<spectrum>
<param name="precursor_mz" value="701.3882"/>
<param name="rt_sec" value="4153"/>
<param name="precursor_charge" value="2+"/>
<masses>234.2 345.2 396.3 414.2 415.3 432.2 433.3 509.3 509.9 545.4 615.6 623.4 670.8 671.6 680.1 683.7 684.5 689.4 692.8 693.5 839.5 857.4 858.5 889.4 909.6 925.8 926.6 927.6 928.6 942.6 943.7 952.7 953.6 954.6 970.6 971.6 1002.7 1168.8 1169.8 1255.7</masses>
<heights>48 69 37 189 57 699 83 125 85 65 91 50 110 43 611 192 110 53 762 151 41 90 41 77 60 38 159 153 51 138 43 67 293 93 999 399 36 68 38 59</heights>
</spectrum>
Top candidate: (carb)-LIDRNTTIPTSK (very likely)
Mods: carbamylation on the N-terminus
Chemical formula: C59H104N18O21
Mass error: -0.4 ppm
Explained intensity: 66%
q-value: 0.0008
From protein: Chaperone protein DnaK (dnaK, P17820)
Organism: Bacillus subtilis
Neutral mass: 1400.762 Da
Residues whose order the peaks leave open: I2-D3, R4-T7, P9-T10
Matched peaks: 234.2 = y2, 414.2 = y4-18, 432.2 = y4, 433.3 = y4 isotope, 509.3 = y9^2+, 545.4 = y5, 623.4 = y11^2+, 692.8 = p-18^2+, 839.5 = b7-18, 857.4 = b7, 858.5 = b7 isotope, 942.6 = a8, 952.7 = b8-18, 953.6 = b8-17, 954.6 = b8-17 isotope, 970.6 = b8, 971.6 = b8 isotope, 1168.8 = b10, 1169.8 = b10 isotope, 1255.7 = b11

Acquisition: Sample origin: Bacillus subtilis subsp. subtilis str. 168. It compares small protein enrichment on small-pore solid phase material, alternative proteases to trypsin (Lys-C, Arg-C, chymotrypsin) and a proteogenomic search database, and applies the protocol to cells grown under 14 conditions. Sample details: strain: 168 trp+; material: cells; extract: Lys-C digest; method: LTQ Orbitrap Elite, CID. Digest: trypsin. These are CID spectra. Fragment tolerance: 0.5 m/z.